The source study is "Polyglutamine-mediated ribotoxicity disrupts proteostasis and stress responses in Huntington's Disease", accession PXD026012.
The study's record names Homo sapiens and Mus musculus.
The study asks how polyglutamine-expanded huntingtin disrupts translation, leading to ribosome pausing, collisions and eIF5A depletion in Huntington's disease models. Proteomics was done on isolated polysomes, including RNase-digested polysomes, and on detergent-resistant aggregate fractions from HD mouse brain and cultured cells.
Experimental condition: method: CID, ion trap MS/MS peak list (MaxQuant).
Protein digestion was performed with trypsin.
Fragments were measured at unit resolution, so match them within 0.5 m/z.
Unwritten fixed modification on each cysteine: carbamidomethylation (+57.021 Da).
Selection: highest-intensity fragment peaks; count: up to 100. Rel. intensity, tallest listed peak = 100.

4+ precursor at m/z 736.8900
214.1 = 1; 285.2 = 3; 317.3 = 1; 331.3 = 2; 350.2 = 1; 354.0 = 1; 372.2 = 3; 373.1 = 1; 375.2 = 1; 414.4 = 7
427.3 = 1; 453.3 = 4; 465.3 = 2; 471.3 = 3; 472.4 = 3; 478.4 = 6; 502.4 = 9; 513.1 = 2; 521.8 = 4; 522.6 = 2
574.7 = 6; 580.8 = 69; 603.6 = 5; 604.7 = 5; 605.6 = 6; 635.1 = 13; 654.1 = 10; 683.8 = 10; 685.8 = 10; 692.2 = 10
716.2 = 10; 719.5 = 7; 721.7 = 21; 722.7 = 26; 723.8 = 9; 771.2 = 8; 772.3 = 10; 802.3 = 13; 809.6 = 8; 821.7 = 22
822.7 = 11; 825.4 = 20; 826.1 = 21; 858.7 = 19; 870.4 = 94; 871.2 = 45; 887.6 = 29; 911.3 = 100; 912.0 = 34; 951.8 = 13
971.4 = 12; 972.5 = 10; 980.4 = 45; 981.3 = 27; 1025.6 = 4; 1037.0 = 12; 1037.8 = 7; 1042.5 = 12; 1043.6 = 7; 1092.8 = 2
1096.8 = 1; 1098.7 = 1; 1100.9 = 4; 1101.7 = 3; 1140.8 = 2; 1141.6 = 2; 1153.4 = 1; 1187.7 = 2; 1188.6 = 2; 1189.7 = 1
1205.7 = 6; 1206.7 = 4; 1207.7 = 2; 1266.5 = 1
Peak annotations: y13(2+) = 721.7, y16(2+) +PTV = 870.4, y16(3+) = 580.8, y17(3+) +Y = 635.1, y18(2+) +G = 980.4, y18(3+) = 654.1, y19(2+) +I = 1037.0, y21(3+) +LQ = 772.3, y23(3+) +VC = 858.7, y24(3+) +S = 887.6, y25(3+) +A = 911.3, b2 +NV = 214.1, b4 +AS = 372.2, b5 +V = 471.3, b10 = 1042.5, b11 +Y = 1205.7, b5-H2O = 453.3, b10-NH3 = 1025.6, b11-NH3 = 1188.6, y15(2+) or b16-H2O(2+) = 821.7, y17(2+) or y8 = 951.8, b10 13C = 1043.6, b11-NH3 13C = 1189.7, b11 13C = 1206.7
Match: NVASVCLQIGYPTVASVPHSIIN[Deamidated]GYKR
Confidence: 85%
Mods: deamidation on N23; Monoisotopic mass: 2943.5277 Da; Precursor mass error: +1.1 ppm; Bond coverage: 10 of 26; Observed mass: 2943.531 Da